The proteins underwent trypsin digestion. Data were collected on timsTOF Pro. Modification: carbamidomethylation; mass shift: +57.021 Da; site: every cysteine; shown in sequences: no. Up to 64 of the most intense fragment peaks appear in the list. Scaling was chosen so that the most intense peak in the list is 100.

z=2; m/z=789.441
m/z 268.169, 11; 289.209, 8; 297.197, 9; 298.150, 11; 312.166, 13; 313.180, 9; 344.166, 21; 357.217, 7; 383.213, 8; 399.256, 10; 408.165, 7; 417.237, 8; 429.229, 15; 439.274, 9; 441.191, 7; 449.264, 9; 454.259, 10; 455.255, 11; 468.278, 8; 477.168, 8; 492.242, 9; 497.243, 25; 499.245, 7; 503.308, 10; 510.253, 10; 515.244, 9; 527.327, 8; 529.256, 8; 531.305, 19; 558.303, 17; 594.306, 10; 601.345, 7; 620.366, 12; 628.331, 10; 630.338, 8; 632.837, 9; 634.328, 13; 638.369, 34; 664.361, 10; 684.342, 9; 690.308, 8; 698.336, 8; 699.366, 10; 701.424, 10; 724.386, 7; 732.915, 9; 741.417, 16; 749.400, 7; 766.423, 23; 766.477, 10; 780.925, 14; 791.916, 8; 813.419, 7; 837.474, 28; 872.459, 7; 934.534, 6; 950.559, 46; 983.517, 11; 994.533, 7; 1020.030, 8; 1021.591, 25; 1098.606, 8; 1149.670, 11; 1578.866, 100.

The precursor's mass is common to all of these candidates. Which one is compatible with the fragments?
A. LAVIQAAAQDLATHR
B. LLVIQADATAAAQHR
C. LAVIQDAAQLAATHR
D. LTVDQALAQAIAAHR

(D)

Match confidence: high, 99%
Peak assignments:
y3 383.213
b4 429.229
y4 454.259
b6 628.331
y12(2+) 632.837
y6 638.369
b7-NH3 724.386
b7 741.417
y7-NH3 749.400
y7 766.423
prec-NH3(2+) 780.925
y8 837.474
y9 950.559
b10-NH3 994.533
y10 1021.591
y11 1149.670